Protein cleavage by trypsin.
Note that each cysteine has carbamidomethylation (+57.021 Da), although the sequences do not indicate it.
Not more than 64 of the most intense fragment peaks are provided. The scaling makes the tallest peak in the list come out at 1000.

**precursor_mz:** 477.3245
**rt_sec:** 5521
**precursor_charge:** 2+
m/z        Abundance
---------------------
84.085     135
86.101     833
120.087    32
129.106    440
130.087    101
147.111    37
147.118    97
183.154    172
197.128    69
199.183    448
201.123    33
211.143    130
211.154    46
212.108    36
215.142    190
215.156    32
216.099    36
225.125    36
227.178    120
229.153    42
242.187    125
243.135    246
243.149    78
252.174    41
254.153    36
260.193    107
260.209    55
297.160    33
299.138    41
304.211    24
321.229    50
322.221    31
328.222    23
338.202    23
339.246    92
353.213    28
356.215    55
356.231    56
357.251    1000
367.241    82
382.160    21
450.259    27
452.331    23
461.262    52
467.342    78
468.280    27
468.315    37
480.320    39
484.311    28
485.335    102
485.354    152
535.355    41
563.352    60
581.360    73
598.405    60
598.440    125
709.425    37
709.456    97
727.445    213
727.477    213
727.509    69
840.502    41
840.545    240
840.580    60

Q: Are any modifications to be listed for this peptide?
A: Modifications to report: none.

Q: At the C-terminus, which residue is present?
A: Residue: lysine (K).

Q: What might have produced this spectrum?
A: ILEIKPLK
Match probability: 0.99

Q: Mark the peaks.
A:
  357.251 y3
  199.183 a2
  840.545 y7
  727.477 y6
  485.354 y4
  598.440 y5
  242.187 y2-H2O
  227.178 b2
  260.193 y2
  130.087 y1-NH3
  709.456 y6-H2O
  356.215 b3
  468.315 parent-H2O^2
  147.111 y1
  484.311 int. LEIK
  468.280 int. EIKP
  328.222 a3
  338.202 b3-H2O

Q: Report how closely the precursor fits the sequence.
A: With a calculated m/z of 477.3233, the error comes to +2.5 ppm.